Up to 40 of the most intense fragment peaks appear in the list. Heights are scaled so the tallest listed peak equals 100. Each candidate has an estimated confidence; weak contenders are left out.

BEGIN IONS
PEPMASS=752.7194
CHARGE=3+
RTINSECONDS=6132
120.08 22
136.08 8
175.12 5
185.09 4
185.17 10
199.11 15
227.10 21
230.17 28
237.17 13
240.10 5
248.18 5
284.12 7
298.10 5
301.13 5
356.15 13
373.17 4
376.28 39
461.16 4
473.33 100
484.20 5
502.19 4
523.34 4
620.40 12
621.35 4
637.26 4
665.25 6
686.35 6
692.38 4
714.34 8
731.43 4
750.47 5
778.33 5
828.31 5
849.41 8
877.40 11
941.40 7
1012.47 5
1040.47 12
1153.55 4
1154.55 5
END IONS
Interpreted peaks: 120.08 -> imm(F), 136.08 -> imm(Y), 185.17 -> a2, 199.11 -> PE-28 internal, 227.10 -> PE internal, 230.17 -> intact tag, 237.17 -> y2^2, 298.10 -> C(cam)H internal, 301.13 -> HY internal, 356.15 -> PEE internal, 376.28 -> y1, 461.16 -> C(cam)HY internal, 473.33 -> y2, 484.20 -> PEEQ internal, 502.19 -> GFC(cam)H internal, 620.40 -> y3, 686.35 -> a6, 714.34 -> b6, 731.43 -> y4-17, 849.41 -> a7, 877.40 -> b7, 1012.47 -> a8, 1040.47 -> b8, 1153.55 -> b9, 1154.55 -> b9 13C
Proposed peptides:
1. VLGFC(cam)HYYLPEEQFPK(tmt), probability 0.90
Modified residues: carbamidomethylation on C5 and a TMT 6/10/11-plex tag on K16
Calculated mass: 2255.1288 Da
Matched intensity: 83%
Backbone bonds with an ion: 7 of 15
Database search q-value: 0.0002
From protein: Sodium/potassium-transporting ATPase subunit alpha-3 (Atp1a3, Q6PIC6)
Residues: 542-557
Taxon: Mus musculus
Order not fixed by the main ion series: V1-H6, P10-Q13

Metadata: Organism(s): Mus musculus. Sample conditions: material: spinal cord, Triton X-100 insoluble fraction; extract: 0.5% Triton X-100 insoluble fraction. Proteins were subjected to digestion with trypsin. Which instrument? Orbitrap Fusion Lumos.